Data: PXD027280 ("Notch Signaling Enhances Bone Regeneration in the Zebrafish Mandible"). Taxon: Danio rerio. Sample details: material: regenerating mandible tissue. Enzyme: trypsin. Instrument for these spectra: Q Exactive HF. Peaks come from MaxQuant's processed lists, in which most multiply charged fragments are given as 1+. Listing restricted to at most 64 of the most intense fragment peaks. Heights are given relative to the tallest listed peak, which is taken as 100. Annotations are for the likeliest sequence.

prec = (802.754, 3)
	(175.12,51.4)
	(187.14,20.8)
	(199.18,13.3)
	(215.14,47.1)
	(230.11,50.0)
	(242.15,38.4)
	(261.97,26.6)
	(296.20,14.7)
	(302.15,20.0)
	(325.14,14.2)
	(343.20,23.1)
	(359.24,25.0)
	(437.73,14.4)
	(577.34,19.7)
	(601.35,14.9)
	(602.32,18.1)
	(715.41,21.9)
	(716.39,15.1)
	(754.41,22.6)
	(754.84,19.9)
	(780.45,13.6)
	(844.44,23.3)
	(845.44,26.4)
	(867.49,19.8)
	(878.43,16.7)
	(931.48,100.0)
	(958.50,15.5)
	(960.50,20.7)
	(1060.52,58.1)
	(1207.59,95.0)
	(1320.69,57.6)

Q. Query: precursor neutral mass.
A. 2405.240 Da, i.e. (m/z − 1.00728) × 3.

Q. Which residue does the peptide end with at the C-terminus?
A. Residue: arginine (R).

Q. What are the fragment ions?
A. 175.12 (y_1) | 359.24 (y_3) | 602.32 (y_5) | 715.41 (y_6) | 844.44 (y_7) | 931.48 (y_8) | 1060.52 (y_9) | 1207.59 (y_10) | 1320.69 (y_11) | 230.11 (b_3) | 343.20 (b_4) | 845.44 (b_9) | 958.50 (b_10) | 242.15 (int(QL))

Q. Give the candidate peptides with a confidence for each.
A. SAALLSSSQLQLFESELQDAIR
P(correct): 99%
Other possibilities: none found

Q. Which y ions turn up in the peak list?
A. y1, y3, y5, y6, y7, y8, y9, y10 and y11.

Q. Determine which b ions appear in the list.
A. b3, b4, b9 and b10.

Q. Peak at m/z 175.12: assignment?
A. The peak at m/z 175.12 comes from y_1, that is, the last residue (R), charge 1+.